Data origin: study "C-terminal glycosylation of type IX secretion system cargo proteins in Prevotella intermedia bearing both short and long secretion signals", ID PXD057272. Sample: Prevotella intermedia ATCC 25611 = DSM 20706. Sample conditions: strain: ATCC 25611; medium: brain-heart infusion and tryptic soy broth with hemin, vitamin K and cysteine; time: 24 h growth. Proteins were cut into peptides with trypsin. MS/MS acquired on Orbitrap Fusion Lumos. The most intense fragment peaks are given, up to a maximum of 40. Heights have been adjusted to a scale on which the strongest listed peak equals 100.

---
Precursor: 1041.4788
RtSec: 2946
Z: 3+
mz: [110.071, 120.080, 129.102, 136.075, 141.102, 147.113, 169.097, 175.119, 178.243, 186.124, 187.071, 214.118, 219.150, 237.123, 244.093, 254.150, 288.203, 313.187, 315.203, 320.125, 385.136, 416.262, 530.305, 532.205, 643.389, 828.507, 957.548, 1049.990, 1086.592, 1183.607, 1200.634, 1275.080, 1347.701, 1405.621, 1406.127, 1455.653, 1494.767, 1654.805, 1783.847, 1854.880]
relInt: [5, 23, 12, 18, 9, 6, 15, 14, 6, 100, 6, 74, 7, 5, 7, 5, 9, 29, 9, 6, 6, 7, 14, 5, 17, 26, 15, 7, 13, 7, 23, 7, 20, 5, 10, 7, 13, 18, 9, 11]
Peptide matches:
* NVVFDGETYNEAEC(cam)FFNEEGKLNQLR - 0.99
Modified residues: carbamidomethylation on C14
Elemental formula: C136H200N36O47S
Error: +1.9 ppm
Explained intensity: 81%
Backbone bonds with an ion: 16 of 25
Neutral mass: 3121.415 Da
Residues whose order the peaks leave open: N1-V2, F4-E11, G20-K21
Peak annotations: 186.124 a2; 214.118 b2; 313.187 b3; 828.507 y7; 1200.634 y10; 120.080 imm F; 1347.701 y11; 1654.805 y13; 136.075 imm Y; 643.389 y5; 957.548 y8; 175.119 y1; 530.305 y4; 1086.592 y9; 1494.767 y12; 1854.880 y15; 1406.127 y23(2+) 13C; 1783.847 y14; 288.203 y2; 416.262 y3; 244.093 NE internal; 1183.607 y10-NH3; 320.125 FDG internal; 187.071 GE internal; 1405.621 y23(2+)